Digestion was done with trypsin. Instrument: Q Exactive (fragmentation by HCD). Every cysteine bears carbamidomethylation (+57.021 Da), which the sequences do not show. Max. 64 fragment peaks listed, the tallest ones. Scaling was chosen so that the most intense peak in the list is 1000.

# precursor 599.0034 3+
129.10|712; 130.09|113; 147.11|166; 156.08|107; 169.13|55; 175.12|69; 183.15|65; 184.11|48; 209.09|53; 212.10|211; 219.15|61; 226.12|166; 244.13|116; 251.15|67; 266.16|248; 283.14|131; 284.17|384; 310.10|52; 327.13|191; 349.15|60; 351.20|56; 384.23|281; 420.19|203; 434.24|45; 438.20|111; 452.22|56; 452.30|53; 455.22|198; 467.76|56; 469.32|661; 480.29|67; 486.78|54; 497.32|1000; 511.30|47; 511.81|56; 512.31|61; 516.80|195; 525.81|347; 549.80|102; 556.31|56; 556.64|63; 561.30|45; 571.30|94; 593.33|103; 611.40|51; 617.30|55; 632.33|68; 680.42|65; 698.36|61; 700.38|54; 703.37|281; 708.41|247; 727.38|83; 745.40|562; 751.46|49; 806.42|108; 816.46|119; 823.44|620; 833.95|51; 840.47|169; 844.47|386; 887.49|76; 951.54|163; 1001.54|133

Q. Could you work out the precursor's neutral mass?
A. It comes to 1793.988 Da, via (m/z − 1.00728) × 3.

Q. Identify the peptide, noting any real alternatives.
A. RLNIPNDKVFSNLHK, confident

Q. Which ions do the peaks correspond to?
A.
y1	147.11
y2	284.17
y4	511.30
y6	745.40
y7	844.47
y8++	486.78
b3	384.23
b4	497.32
b6	708.41
b7	823.44
b8	951.54
b9++	525.81
y1-H2O	129.10
y1-NH3	130.09
y2-H2O	266.16
y6-H2O	727.38
b3-NH3++	184.11
b4-NH3	480.29
b7-NH3	806.42
b8-NH3++	467.76
b9-H2O++	516.80
a4	469.32
a6	680.42
internal PN	212.10
internal DK	244.13
internal LH	251.15
internal PND	327.13
internal FSN	349.15
internal SNLH	452.22
internal PNDK	455.22

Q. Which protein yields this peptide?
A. Beta-ketoacyl-[acyl-carrier-protein] synthase III (fabH, A3DDZ1, Acetivibrio thermocellus), residues 269 to 283.